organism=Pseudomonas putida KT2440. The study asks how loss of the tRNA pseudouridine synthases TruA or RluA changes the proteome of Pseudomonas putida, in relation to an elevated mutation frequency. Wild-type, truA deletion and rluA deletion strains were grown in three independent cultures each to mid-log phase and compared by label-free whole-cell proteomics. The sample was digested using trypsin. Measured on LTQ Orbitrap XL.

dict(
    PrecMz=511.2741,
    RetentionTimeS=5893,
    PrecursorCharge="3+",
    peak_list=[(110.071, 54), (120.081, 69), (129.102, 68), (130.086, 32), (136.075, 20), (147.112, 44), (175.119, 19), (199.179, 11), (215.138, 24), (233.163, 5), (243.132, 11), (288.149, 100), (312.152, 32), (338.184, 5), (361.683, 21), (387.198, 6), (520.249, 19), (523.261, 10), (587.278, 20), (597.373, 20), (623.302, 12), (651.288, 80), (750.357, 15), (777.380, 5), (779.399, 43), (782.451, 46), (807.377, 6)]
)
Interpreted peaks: 147.112 is y1 +K | 597.373 is y5 | 782.451 is y7 +GQ | 520.249 is b4 | 651.288 is b5 +M | 750.357 is b6 +V | 807.377 is b7 +G | 587.278 is b10^2+ +QTH | 129.102 is y1-H2O | 130.086 is y1-NH3 | 338.184 is int. THV | 110.071 is imm. H | 120.081 is imm. F
Rank 1: SFREMVGQTHVLK
P(correct): 0.99
Alternative assignments: nothing close
Mods: none | Elemental formula: C67H110N20O19S | Calculated monoisotopic mass: 1530.7977 Da | Mass error: +1.8 ppm | Explained intensity: 60% | Cleavages seen: 7 of 12 | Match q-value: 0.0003 | Source protein: DNA polymerase III subunit gamma/tau (dnaX, Q88F30) | Taxon: Pseudomonas putida